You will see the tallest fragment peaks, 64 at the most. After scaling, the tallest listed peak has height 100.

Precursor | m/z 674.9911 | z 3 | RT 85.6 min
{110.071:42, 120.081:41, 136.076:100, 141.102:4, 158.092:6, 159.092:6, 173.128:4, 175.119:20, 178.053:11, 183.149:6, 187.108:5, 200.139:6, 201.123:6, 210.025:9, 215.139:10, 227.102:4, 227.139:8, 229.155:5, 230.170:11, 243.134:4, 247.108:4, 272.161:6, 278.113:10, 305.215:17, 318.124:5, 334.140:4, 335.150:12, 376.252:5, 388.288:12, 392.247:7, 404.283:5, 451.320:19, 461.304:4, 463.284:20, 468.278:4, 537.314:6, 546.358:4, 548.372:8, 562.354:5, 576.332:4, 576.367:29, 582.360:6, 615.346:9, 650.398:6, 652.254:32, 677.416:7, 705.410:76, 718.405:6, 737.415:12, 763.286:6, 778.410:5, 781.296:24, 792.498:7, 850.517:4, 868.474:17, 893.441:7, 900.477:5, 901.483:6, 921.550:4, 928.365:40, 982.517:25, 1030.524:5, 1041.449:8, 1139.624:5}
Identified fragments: y1 +R = 175.119, y2 +C[Carbamidomethyl] = 335.150, y5 +GME = 652.254, y6 +E = 781.296, y7 +F = 928.365, y8 +I = 1041.449, b1 +[TMTpro]-S = 392.247, b2 +A = 463.284, b3 +L = 576.367, b4 +E = 705.410, b5 +Y = 868.474, b6 +N = 982.517, y1-NH3 = 158.092, y2-NH3 = 318.124, y6-H2O = 763.286, a3 = 548.372, a4 = 677.416, int LE-CO = 215.139, int LE = 243.134, int YN = 278.113, int FEG = 334.140, immonium F = 120.081, immonium Y = 136.076, intact tag = 305.215
ID: [TMTpro]-SALEYNIFEGMEC[Carbamidomethyl]R
Match probability: 99%
Modified residues: a TMTpro tag on the N-terminus and carbamidomethylation on C13; Chemical formula: C81[13C]7H136N20[15N]2O28S2; Precursor mass error: +0.2 ppm; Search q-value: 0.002; Protein match: Dihydropyrimidinase-related protein 2 (Dpysl2, O08553); Residues: 427-440; Specificity: one end was not made by the enzyme

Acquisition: The study covers Acyrthosiphon pisum and Mus musculus. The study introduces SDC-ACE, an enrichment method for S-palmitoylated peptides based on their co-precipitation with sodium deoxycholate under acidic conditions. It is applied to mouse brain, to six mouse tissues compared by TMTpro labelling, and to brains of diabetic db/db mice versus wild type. Sample conditions: material: tissue membrane protein fraction (pooled TMT mix of six tissues); tmt channels: kidney, heart, brain, liver, brown adipose tissue, white adipose tissue (2 replicates each), tissue mixture; extract: SDC-ACE enriched de-palmitoylated peptides; method: TMTpro labelling, high pH RP fractionation, Orbitrap Exploris 480, HCD; fraction: high pH fraction 04. Digestion of the proteins employed trypsin. The method of fragmentation was HCD.